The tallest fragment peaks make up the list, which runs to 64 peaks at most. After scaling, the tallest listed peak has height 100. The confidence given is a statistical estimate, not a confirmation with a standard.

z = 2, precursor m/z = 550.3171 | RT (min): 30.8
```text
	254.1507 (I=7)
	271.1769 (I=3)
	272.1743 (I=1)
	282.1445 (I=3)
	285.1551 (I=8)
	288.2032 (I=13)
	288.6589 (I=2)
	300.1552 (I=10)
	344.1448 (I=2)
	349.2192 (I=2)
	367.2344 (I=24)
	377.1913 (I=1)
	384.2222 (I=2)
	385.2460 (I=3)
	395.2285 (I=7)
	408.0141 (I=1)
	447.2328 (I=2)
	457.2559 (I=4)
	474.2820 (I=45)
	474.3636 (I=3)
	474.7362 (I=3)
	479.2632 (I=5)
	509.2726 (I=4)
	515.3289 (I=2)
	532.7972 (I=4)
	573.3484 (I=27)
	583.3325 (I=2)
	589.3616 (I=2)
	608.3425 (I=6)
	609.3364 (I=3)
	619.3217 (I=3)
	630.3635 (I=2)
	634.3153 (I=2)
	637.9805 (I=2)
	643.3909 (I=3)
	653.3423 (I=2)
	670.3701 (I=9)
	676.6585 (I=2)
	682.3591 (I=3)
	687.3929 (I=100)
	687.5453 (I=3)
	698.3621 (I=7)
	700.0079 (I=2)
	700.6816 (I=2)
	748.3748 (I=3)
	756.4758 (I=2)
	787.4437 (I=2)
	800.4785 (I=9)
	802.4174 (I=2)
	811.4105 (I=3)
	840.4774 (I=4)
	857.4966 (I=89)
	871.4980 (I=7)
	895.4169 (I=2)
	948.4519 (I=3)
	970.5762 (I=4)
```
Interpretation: ELGINVWLR, probability 0.99
Modified residues: none | Error: +1.0 ppm | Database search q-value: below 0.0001 | Measured neutral mass: 1098.620 Da | Residues whose order the peaks leave open: L8-R9
Ion assignments: {"y2-NH3": 271.18, "b3-H2O": 282.14, "internal GIN": 285.16, "y2": 288.20, "b3": 300.16, "internal GINV": 384.22, "b4-H2O": 395.23, "y3-NH3": 457.26, "y3": 474.28, "b5-H2O": 509.27, "y4": 573.35, "b6-H2O": 608.34, "y5-NH3": 670.37, "y5": 687.39, "y6": 800.48, "y7-NH3": 840.48, "y7": 857.50, "y8": 970.58}
Likely interfering peptide: DIDIQNLLR, charge 2, m/z 550.31; its peaks: b3 344.14, y4 515.33, y5 643.39, y6 756.48, y7 871.50

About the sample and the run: Sample: Myxococcus xanthus. Sample conditions: material: cells; treatment: biotin 100 µM and cephalexin 35 µg/ml; time: 4 h; medium: 1% CTT liquid medium; extract: streptavidin enrichment of biotinylated proteins, on-bead tryptic digest. Protease for the digest: trypsin. The peptide ions were fragmented by HCD; the mass spectrometer was Orbitrap Exploris 480.